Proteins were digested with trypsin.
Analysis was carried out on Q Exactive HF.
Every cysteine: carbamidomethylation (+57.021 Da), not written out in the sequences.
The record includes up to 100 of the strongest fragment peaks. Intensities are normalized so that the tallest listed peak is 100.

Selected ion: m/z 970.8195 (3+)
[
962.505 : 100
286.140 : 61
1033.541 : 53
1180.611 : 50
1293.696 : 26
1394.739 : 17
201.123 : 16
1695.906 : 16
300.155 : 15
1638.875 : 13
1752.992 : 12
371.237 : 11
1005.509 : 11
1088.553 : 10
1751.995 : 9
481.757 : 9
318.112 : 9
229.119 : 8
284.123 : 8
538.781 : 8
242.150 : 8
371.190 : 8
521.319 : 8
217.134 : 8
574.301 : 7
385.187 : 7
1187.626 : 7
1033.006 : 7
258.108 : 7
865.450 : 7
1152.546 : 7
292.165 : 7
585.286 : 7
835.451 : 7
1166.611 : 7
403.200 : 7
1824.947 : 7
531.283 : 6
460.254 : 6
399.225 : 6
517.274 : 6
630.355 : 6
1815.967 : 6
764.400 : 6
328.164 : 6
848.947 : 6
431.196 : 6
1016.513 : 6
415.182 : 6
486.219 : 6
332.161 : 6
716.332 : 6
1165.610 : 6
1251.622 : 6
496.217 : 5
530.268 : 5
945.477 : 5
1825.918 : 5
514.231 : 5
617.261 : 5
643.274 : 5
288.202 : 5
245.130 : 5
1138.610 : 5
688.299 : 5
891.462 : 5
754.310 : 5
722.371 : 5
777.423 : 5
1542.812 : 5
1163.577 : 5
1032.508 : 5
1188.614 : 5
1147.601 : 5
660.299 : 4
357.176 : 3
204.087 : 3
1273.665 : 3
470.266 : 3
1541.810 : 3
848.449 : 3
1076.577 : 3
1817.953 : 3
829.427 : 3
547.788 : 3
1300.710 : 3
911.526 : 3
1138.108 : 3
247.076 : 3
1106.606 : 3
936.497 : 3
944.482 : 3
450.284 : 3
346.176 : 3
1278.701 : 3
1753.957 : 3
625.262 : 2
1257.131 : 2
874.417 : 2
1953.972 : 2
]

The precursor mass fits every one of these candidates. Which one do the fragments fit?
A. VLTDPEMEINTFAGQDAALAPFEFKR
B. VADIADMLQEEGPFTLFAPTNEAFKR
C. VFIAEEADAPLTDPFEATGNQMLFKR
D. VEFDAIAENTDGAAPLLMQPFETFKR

B fits best.

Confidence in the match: almost certain, 99%
Fragment ions:
962.51 y8
286.14 b3
1033.54 y9
1180.61 y10
1293.70 y11
1394.74 y12
201.12 int(DI-CO)
1695.91 y15
300.16 int(ADI)
1638.88 y14
481.76 y8 2+
318.11 int(ADM)
229.12 int(DI)
284.12 int(EGP)
242.15 int(LQ)
371.19 int(LQE)
521.32 y4
217.13 y3-NH3 2+
1033.01 y18-NH3 2+
258.11 int(QE)
865.45 y7
585.29 b6
403.20 int(GPFT)
1824.95 y16
399.23 b4
517.27 y9 2+
764.40 y6
328.16 int(PFT-H2O)
431.20 int(IADM)
1016.51 y9-NH3
415.18 int(DIAD)
716.33 b7
945.48 y8-NH3
245.13 int(ML)
1542.81 y13 isotope
1163.58 y20 2+
1032.51 y18-H2O 2+
660.30 int(PTNEAF)
470.27 b5
1541.81 y13
848.45 y15 2+
829.43 b8
247.08 int(DM)
944.48 y8-H2O
450.28 y3
346.18 int(PFT)
1953.97 y17